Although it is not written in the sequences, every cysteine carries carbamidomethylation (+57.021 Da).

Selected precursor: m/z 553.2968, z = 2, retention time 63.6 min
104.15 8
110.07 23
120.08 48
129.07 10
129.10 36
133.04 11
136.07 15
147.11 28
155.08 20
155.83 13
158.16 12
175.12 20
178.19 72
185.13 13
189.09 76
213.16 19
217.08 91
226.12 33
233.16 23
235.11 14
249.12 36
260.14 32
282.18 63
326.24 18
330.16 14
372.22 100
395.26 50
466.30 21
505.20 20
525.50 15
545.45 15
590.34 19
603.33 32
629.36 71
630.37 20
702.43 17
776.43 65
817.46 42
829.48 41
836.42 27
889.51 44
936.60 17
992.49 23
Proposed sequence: SELFSGLPQK [99%]
Elemental formula: C50H80N12O16; Precursor error: -2.2 ppm; Share of listed intensity explained: 41%; Organism: Homo sapiens; Neutral mass: 1104.579 Da; Residues whose order the peaks leave open: S1-E2, S5-L7, P8-Q9
Fragment assignments: y(1) (147.11); y(3) (372.22); y(6) (629.36); y(7) (776.43); y(8) (889.51); b(2) (217.08); b(3) (330.16); y(1)-H2O (129.10); a(2) (189.09); imm(F) (120.08)

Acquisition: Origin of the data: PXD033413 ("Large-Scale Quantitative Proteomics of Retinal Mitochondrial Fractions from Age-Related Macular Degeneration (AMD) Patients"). The sample was sourced from Homo sapiens. Sample conditions: material: retinal pigment epithelium, organelle-enriched fraction; clinical group: early AMD (Minnesota Grading System stage 2). Proteins were proteolysed with trypsin. Measurements were performed with Orbitrap Fusion Lumos as the instrument.